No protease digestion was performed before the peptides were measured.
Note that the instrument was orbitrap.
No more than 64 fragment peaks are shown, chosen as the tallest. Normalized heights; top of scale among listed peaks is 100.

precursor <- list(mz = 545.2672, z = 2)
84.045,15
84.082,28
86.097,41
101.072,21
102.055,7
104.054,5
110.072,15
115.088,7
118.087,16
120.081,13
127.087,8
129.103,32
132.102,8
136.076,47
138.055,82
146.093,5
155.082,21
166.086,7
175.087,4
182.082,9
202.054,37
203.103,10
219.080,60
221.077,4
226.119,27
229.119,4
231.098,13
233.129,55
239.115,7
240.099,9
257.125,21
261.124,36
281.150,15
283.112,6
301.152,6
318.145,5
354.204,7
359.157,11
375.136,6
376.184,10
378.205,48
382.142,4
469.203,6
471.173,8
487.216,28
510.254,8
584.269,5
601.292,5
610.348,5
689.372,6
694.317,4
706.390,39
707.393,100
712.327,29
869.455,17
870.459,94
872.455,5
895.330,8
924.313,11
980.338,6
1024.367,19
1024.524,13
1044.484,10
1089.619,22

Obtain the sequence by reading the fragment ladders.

The 2+ precursor ion, m/z 545.2672, has neutral mass 1088.520 Da.

y ions: C-terminus first, starting mass water plus a proton (19.018):
y1 118.087: +99.069 = V
y2 281.150: +163.063 = Y
y3 378.205: +97.055 = P
The whole peptide (MH+) lies 711.32 above the last y ion, matching an unread stretch

b series, N-terminal end first, starting from the mass of a proton (1.007):
b2 231.098: +230.091 = a mass that would fit E + T, or M + V
b3 359.157: +128.059 = Q
b4 487.216: +128.059 = Q
b5 584.269: +97.053 = P
b6 712.327: +128.058 = Q
MH+ less water exceeds the last b ion by 359.19, corresponding to an unread stretch

The steps fix {230.091}QQPQPYV, where a mass stands for residues that they leave open.

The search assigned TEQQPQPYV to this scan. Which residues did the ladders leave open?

TE weighs 230.090, for the gap of 230.091.
Its calculated mass is 1088.514 Da, and the precursor gives 1088.520.

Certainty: firm
Fragment ions:
m/z 118.087: y1
m/z 281.150: y2
m/z 378.205: y3
m/z 231.098: b2
m/z 359.157: b3
m/z 487.216: b4
m/z 584.269: b5
m/z 712.327: b6
m/z 469.203: b4-18
m/z 694.317: b6-18
m/z 203.103: a2
m/z 84.045: E-18 immonium
m/z 101.072: Q immonium
m/z 102.055: E immonium
m/z 136.076: Y immonium